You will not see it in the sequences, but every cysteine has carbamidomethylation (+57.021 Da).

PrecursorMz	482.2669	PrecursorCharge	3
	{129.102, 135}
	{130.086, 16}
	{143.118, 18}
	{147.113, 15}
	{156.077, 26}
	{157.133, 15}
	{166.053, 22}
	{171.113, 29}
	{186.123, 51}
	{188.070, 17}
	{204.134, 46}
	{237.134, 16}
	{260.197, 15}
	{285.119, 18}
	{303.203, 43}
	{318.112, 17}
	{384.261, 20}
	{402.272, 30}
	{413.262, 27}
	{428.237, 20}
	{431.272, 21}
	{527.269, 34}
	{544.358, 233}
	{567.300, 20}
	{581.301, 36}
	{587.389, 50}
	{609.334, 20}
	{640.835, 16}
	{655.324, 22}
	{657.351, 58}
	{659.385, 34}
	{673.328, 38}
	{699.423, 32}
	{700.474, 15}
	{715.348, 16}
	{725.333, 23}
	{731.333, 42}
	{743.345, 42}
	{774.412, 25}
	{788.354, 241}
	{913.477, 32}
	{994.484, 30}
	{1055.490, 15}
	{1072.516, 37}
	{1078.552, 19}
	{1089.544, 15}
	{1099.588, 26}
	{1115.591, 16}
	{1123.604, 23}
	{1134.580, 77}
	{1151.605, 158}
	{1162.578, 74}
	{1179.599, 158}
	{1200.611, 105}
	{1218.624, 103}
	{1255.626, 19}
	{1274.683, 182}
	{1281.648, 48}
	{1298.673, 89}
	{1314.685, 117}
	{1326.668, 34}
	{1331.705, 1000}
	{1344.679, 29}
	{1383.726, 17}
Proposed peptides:
* IGGTSVRDDQRKL [99%]
Calculated monoisotopic mass: 1443.7794 Da; Error: -0.4 ppm; Explained intensity: 44%; Backbone bonds with an ion: 8 of 12; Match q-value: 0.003; Organism: Caenorhabditis elegans; Measured neutral mass: 1443.779 Da; Order not shown by the fragments: T4-R7, Q10-R11
Peak identities:
	{129.102, 135} <n/a>
	{130.086, 16} <n/a>
	{143.118, 18} <a2>
	{147.113, 15} <n/a>
	{156.077, 26} <n/a>
	{157.133, 15} <n/a>
	{166.053, 22} <n/a>
	{171.113, 29} <b2>
	{186.123, 51} <n/a>
	{188.070, 17} <n/a>
	{204.134, 46} <n/a>
	{237.134, 16} <n/a>
	{260.197, 15} <y2>
	{285.119, 18} <n/a>
	{303.203, 43} <n/a>
	{318.112, 17} <n/a>
	{384.261, 20} <n/a>
	{402.272, 30} <n/a>
	{413.262, 27} <int QRK>
	{428.237, 20} <n/a>
	{431.272, 21} <n/a>
	{527.269, 34} <n/a>
	{544.358, 233} <y4>
	{567.300, 20} <n/a>
	{581.301, 36} <n/a>
	{587.389, 50} <n/a>
	{609.334, 20} <y10(2+)>
	{640.835, 16} <n/a>
	{655.324, 22} <n/a>
	{657.351, 58} <b12(2+)>
	{659.385, 34} <y5>
	{673.328, 38} <n/a>
	{699.423, 32} <n/a>
	{700.474, 15} <n/a>
	{715.348, 16} <n/a>
	{725.333, 23} <n/a>
	{731.333, 42} <n/a>
	{743.345, 42} <n/a>
	{774.412, 25} <y6>
	{788.354, 241} <n/a>
	{913.477, 32} <n/a>
	{994.484, 30} <n/a>
	{1055.490, 15} <n/a>
	{1072.516, 37} <n/a>
	{1078.552, 19} <n/a>
	{1089.544, 15} <n/a>
	{1099.588, 26} <y9-17>
	{1115.591, 16} <n/a>
	{1123.604, 23} <n/a>
	{1134.580, 77} <n/a>
	{1151.605, 158} <n/a>
	{1162.578, 74} <n/a>
	{1179.599, 158} <n/a>
	{1200.611, 105} <n/a>
	{1218.624, 103} <n/a>
	{1255.626, 19} <n/a>
	{1274.683, 182} <y11>
	{1281.648, 48} <n/a>
	{1298.673, 89} <n/a>
	{1314.685, 117} <y12-17>
	{1326.668, 34} <n/a>
	{1331.705, 1000} <y12>
	{1344.679, 29} <n/a>
	{1383.726, 17} <n/a>

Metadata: Sampled organism(s): Caenorhabditis elegans. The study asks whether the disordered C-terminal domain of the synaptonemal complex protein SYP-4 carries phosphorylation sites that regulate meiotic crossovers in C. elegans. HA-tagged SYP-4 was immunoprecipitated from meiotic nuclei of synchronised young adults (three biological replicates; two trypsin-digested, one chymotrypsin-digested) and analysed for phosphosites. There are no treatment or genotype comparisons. Conditions of this sample: strain: syp-4::ha(ie29); gfp::cosa-1(meIs8); genotype: HA-tagged SYP-4, GFP-tagged COSA-1; material: meiotic nuclei from germline; time: young adult (48 hours after L1); medium: peptone-enriched nematode growth medium with E. coli OP50; treatment: bait: anti-HA antibody (SYP-4::HA); extract: anti-HA immunoprecipitation, in-gel digestion. The protease used was chymotrypsin.